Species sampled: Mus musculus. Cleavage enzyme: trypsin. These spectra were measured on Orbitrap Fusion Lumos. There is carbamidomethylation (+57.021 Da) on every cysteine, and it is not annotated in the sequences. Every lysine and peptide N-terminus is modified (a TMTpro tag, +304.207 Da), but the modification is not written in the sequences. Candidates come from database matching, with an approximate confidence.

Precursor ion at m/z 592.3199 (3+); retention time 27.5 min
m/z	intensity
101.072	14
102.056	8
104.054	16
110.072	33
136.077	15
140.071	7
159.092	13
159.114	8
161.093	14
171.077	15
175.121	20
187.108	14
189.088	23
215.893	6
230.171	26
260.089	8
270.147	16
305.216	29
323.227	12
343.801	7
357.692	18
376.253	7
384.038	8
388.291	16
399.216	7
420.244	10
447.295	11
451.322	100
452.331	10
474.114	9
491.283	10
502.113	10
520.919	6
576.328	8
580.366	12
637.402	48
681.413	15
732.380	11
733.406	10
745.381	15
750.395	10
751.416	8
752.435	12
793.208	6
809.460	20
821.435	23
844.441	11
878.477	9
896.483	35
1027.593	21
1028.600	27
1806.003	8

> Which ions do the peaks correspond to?
451.322  y1 +K
580.366  y2 +E
681.413  y3 +T
376.253  b1 +A
447.295  b2 +A
576.328  b3 +E
750.395  b5 +SS
821.435  b6 +A
732.380  b5-H2O
102.056  immonium E
104.054  immonium M
305.216  intact tag

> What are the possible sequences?
AAESSAMAATEK
Chance of being right: 0.90

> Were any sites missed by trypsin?
None were missed.

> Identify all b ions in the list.
b1, b2, b3, b5 and b6.

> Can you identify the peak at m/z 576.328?
Peak m/z 576.328 -> b3: the first 3 residues (AAE), charge 1+.

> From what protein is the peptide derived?
NADH dehydrogenase [ubiquinone] 1 alpha subcomplex subunit 7 (Ndufa7, Q9Z1P6), residues 81 to 92.